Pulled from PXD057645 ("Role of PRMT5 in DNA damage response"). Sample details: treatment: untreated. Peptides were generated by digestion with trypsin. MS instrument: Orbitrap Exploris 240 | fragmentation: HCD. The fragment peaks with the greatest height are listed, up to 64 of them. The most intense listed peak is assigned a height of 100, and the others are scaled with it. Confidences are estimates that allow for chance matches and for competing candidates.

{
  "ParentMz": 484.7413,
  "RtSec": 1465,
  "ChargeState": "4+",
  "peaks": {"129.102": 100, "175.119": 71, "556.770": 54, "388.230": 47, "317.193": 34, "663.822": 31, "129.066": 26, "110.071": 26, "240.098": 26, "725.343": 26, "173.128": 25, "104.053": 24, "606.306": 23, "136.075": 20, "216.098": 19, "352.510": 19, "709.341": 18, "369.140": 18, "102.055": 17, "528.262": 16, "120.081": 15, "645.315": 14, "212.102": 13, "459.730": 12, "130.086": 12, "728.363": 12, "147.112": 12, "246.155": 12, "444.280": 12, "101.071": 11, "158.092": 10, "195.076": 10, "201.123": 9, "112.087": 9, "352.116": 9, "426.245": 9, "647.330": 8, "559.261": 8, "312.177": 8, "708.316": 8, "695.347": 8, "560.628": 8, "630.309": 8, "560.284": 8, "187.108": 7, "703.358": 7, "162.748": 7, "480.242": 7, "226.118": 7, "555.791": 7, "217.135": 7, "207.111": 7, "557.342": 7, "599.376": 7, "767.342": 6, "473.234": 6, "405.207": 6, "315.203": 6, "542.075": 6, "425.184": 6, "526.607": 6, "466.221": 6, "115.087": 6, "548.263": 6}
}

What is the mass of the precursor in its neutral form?
Computed: 1934.936 Da. Method: (m/z − 1.00728) × 4.

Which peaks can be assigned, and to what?
* 175.119 = y1
* 246.155 = y2
* 317.193 = y3
* 388.230 = y4
* 647.330 = y6
* 459.730 = y8^2
* 528.262 = y9^2
* 352.510 = y9^3
* 556.770 = y10^2
* 606.306 = y11^2
* 663.822 = y12^2
* 240.098 = b2
* 369.140 = b3
* 725.343 = b6
* 645.315 = b11^2
* 709.341 = b12^2
* 473.234 = b12^3
* 158.092 = y1-NH3
* 630.309 = y6-NH3
* 548.263 = y10-NH3^2
* 352.116 = b3-NH3
* 708.316 = b6-NH3
* 212.102 = a2
* 480.242 = precursor-H2O^4
* 101.071 = immonium Q
* 102.055 = immonium E
* 104.053 = immonium M
* 110.071 = immonium H
* 112.087 = immonium R-NH3

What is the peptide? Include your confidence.
[Gln->pyro-Glu]-QQELKDVGHRDQMAAAR
Confidence: firm, 99%
Lower-ranked matches: none found

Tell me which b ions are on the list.
b2, b3, b6, b11 and b12.